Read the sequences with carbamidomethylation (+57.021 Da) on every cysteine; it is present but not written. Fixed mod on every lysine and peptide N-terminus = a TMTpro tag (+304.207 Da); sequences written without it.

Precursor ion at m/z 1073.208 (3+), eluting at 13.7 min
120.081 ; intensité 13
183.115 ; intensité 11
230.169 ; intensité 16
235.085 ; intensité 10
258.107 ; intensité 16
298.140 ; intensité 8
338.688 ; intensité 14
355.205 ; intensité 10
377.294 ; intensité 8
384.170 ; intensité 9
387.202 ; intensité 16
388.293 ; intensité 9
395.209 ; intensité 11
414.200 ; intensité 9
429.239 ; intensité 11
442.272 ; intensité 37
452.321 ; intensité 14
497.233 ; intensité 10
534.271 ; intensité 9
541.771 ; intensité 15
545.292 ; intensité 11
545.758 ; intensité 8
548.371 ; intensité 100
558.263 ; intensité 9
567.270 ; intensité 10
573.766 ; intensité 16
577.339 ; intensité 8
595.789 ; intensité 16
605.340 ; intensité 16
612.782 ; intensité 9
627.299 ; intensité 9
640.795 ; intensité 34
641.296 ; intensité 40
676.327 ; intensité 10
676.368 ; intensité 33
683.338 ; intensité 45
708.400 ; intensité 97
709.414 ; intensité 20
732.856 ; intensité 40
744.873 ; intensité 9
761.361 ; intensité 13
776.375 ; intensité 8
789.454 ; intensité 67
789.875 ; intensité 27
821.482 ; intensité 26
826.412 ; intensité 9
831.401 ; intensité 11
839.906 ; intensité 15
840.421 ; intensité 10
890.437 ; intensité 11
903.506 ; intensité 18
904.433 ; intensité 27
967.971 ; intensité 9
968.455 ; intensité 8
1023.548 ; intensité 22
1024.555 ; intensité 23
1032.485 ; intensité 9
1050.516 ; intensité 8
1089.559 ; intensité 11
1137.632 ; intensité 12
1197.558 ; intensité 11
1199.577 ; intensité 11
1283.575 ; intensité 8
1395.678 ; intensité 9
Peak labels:
548.37,y2 +PK
708.40,y3 +C
821.48,y4 +I
1023.55,y6 +SD
442.27,b1 +H
605.34,b2 +Y
676.37,b3 +A
338.69,b3²⁺
789.45,b4 +L
903.51,b5 +N
640.80,b8²⁺ +CCG
732.86,b10²⁺ +LA
761.36,b11²⁺ +G
789.88,b12²⁺ +G
967.97,b15²⁺ +VEQ
840.42,y12-NH3²⁺
1032.49,b16-H2O²⁺
577.34,a2
258.11,internal-EQ
414.20,internal-GVEQ
120.08,immonium F
641.30,b8²⁺ isotope
1024.56,y6 isotope
Candidates:
- HYALNCCGLAGGVEQFISDICPK [0.99]
Modified residues: only the fixed ones | Calculated monoisotopic mass: 3216.6015 Da | Explained intensity: 58% | Backbone bonds with an ion: 14 of 22 | From protein: CD9 antigen (CD9, P21926) | Location: 147-169 | Order taken from the database: C6-G8, L9-A10, V13-Q15, F16-I17, S18-D19, P22-K23

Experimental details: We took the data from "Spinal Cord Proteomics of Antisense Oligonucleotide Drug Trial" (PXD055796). Sampled organism(s): Homo sapiens. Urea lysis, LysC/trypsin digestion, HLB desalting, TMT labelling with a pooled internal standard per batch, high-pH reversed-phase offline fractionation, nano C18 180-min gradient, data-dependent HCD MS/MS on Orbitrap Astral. Enzyme used for proteolysis: trypsin. Note that the data were acquired on Orbitrap Astral with HCD fragmentation.